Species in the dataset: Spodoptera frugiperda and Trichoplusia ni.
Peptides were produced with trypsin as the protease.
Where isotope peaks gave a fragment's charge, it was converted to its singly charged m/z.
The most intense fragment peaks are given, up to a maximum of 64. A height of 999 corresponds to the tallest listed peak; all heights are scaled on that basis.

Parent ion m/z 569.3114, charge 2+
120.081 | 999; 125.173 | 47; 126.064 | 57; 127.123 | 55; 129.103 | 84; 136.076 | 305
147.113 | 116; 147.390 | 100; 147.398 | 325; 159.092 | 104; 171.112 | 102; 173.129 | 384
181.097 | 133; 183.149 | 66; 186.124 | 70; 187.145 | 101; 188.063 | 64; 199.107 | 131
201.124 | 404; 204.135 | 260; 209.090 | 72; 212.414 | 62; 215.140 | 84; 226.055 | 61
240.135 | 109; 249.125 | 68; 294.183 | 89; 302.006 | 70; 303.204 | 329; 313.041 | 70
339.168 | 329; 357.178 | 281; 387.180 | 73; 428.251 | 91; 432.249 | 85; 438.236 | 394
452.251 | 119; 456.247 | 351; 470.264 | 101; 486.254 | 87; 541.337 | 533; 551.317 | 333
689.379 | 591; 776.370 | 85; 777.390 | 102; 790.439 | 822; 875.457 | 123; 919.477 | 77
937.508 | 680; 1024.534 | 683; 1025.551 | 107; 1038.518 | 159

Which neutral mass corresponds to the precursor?
By the relation M = (m/z − 1.00728) × 2, M is 1136.608 Da.

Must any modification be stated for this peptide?
The answer is no.

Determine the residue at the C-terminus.
K, that is, lysine.

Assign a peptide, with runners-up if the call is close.
ISFTGSLEVGK
Chance of being right: 99%

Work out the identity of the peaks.
120.081: immonium F, 129.103: y1-H2O, 147.113: y1, 173.129: a2, 186.124: y2-H2O, 201.124: b2, 204.135: y2, 249.125: FT internal, 303.204: y3, 432.249: y4, 689.379: y7, 790.439: y8, 919.477: y9-H2O, 937.508: y9, 1024.534: y10

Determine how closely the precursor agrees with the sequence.
The deviation from the calculated m/z of 569.3111 is +0.4 ppm.

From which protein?
Retinal dehydrogenase 1-like (LOC113500920, A0A7E5WBZ0, Trichoplusia ni), residues 228 to 238; the same sequence is also encoded elsewhere (other genes: 3).

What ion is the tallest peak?
It is immonium F at m/z 120.081: the immonium ion of phenylalanine.

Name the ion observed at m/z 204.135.
The signal at m/z 204.135 is annotated y2: the last 2 residues (GK), charge 1+.